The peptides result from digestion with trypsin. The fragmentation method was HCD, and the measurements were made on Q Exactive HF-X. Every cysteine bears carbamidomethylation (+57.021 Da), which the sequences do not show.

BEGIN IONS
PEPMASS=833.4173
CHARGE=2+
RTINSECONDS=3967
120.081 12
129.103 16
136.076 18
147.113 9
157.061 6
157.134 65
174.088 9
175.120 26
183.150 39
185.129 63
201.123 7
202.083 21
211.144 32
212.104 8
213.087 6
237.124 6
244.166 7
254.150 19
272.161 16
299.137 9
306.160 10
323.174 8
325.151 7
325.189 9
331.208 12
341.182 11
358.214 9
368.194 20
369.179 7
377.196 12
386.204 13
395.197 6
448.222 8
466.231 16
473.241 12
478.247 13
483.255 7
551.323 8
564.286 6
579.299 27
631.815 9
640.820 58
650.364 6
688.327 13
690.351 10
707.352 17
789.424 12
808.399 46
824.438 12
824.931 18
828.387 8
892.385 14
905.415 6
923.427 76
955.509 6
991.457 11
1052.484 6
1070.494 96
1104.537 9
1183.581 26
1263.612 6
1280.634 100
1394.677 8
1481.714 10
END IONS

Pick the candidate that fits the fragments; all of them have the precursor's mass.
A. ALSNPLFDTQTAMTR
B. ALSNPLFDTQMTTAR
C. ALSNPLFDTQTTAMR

C fits best.

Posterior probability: 0.99
Peaks accounted for: y_11 at 1280.63 | y_9 at 1070.49 | y_8 at 923.43 | a_2 at 157.13 | b_2 at 185.13 | y_11++ at 640.82 | y_7 at 808.40 | internal PL-CO at 183.15 | internal PL at 211.14 | y_5 at 579.30 | y_10 at 1183.58 | y_1 at 175.12 | internal SN at 202.08 | b_4-H2O at 368.19 | b_3-H2O at 254.15 | y_6 at 707.35 | b_5-NH3 at 466.23 | b_3 at 272.16 | y_4 at 478.25 | b_4 at 386.20 | internal PLFD at 473.24 | y_3 at 377.20 | imm(F) at 120.08 | y_13 at 1481.71 | y_2 at 306.16 | internal NPL at 325.19 | internal SN-CO at 174.09 | y_11-H2O++ at 631.82 | internal PLF at 358.21 | internal SNP at 299.14 | y_12 at 1394.68 | internal NP at 212.10 | b_4-NH3 at 369.18 | b_5 at 483.26 | a_3 at 244.17 | internal LS at 201.12 | y_9-H2O at 1052.48 | y_8-H2O at 905.42 | y_11-NH3 at 1263.61
Likely co-fragmented peptide: LGMYVLVGM[Oxidation]PDGQSGK, 2+, precursor 834.41. Ions: y_1 at 147.11 | b_5 at 564.29 | y_7 at 688.33 | y_9 at 892.39 | y_10 at 991.46 | y_11 at 1104.54